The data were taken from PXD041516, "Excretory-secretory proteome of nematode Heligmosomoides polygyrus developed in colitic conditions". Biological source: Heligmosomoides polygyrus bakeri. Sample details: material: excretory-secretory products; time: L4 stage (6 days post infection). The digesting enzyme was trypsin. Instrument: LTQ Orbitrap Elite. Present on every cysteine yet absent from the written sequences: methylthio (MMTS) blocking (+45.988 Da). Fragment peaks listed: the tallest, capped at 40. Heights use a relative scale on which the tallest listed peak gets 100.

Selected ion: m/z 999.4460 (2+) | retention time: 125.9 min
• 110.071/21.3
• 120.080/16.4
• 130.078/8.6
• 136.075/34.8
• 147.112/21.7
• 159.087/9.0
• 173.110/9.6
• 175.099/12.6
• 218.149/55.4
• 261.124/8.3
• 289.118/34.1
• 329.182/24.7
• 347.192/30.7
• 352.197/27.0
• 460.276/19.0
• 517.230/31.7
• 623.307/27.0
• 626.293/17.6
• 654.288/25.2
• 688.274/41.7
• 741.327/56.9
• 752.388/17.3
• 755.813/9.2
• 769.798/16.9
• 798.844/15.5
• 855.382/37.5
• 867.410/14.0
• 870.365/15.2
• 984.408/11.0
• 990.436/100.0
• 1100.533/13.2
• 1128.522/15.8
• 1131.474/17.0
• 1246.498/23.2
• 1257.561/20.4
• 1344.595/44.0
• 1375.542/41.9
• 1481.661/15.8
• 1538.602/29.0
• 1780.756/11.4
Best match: [Delta:H(2)C(2)]-FDLDHSENFDEYLEAK (moderate)
Neutral mass: 1996.877 Da
Interpreted peaks:
• 110.071/21.3 <Imm-H>
• 120.080/16.4 <Imm-F>
• 130.078/8.6 <?>
• 136.075/34.8 <Imm-Y>
• 147.112/21.7 <y1>
• 159.087/9.0 <?>
• 173.110/9.6 <?>
• 175.099/12.6 <?>
• 218.149/55.4 <y2>
• 261.124/8.3 <a2>
• 289.118/34.1 <b2>
• 329.182/24.7 <y3-H2O>
• 347.192/30.7 <y3>
• 352.197/27.0 <?>
• 460.276/19.0 <y4>
• 517.230/31.7 <b4>
• 623.307/27.0 <?>
• 626.293/17.6 <a5>
• 654.288/25.2 <b5>
• 688.274/41.7 <b11²⁺>
• 741.327/56.9 <b6>
• 752.388/17.3 <y6>
• 755.813/9.2 <?>
• 769.798/16.9 <b12²⁺>
• 798.844/15.5 <y13²⁺>
• 855.382/37.5 <y14²⁺>
• 867.410/14.0 <y7>
• 870.365/15.2 <b7>
• 984.408/11.0 <b8>
• 990.436/100.0 <prec-H2O²⁺>
• 1100.533/13.2 <?>
• 1128.522/15.8 <y9>
• 1131.474/17.0 <b9>
• 1246.498/23.2 <b10>
• 1257.561/20.4 <y10>
• 1344.595/44.0 <y11>
• 1375.542/41.9 <b11>
• 1481.661/15.8 <y12>
• 1538.602/29.0 <b12>
• 1780.756/11.4 <?>